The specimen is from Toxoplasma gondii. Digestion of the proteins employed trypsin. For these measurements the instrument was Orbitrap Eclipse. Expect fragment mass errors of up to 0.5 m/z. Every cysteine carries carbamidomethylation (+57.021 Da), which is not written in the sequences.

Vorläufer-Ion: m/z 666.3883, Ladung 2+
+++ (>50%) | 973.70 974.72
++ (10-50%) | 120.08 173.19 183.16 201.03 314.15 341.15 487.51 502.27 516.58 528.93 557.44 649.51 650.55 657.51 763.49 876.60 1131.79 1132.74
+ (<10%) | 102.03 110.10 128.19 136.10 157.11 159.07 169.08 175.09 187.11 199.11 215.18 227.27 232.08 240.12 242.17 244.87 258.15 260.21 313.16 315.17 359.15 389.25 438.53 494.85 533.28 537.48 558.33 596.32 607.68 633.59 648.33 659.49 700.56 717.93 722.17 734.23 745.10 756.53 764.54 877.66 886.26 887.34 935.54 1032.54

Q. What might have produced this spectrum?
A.
#1 VTGTPLNFLLTR - firm

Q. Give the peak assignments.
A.
ion	m/z
y1	175.09
y3	389.25
y4	502.27
y5	649.51
y6	763.49
y7	876.60
y8	973.70
y8++	487.51
y10	1131.79
b2	201.03
b4	359.15
y1-H2O	157.11
y10-H2O++	557.44
b2-H2O	183.16
b3-H2O	240.12
b4-H2O	341.15
a2	173.19
prec-H2O++	657.51
immonium F	120.08
y6 M+1	764.54
y7 M+1	877.66
y8 M+1	974.72
y10 M+1	1132.74

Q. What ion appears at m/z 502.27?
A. m/z: 502.27 | Ion: y4 | Description: the last 4 residues (LLTR), charge 1+

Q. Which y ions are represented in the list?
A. y1, y3, y4, y5, y6, y7, y8 and y10.

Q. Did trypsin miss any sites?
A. There are none.